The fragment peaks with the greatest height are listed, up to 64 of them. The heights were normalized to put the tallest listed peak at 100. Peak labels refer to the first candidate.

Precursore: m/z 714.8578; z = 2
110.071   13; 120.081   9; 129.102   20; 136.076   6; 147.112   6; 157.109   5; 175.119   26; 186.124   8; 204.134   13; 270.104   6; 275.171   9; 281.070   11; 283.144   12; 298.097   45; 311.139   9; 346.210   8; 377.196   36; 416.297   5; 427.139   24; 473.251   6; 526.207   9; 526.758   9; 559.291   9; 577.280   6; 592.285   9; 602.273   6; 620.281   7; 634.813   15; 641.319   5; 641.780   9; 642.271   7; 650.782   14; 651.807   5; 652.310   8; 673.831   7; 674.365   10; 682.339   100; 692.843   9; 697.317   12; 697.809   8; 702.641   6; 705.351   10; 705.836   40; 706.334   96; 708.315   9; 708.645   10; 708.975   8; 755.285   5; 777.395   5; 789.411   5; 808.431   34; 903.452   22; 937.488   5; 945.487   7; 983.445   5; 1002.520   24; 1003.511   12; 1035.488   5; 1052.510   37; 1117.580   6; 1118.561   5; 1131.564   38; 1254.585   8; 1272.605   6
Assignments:
147.11  y1+ +K
204.13  y2+ +G
275.17  y3+ +A
346.21  y4+ +A
808.43  y8+
945.49  y9+ +H
473.25  y9++
1117.58  y11+ +AT
559.29  y11++
311.14  b2+ +FY
620.28  b5+ +ATH
983.45  b8+ +PEH
577.28  b10++ +VA
129.10  y1-H2O+
186.12  y2-H2O+
602.27  b5-H2O+
283.14  a2+
592.29  a5+
705.35  p-H2O++
705.84  p-NH3++
110.07  imm. H
120.08  imm. F
136.08  imm. Y
706.33  p-NH3++ 13C
Likeliest peptide: FYATHPEHVAAGK picked at isotope +1 (highly likely)
Monoisotopic mass: 1426.6993 Da
Bonds covered: 8 of 12
Observed mass: 1427.701 Da (M+1 peak)
Residues whose order the peaks leave open: F1-Y2, A3-T4, P6-H8
Probable second peptide in the scan: RAGHTEATIDMAR (2+, m/z 714.85): y1+ 175.12, y3+ 377.20, y7+ 777.40, b9+ 937.49, b10+ 1052.51, b12+ 1254.59, y12+ 1272.61

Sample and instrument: Peptides were generated by digestion with trypsin. The peptide ions were fragmented by HCD; the mass spectrometer was Orbitrap Exploris 480.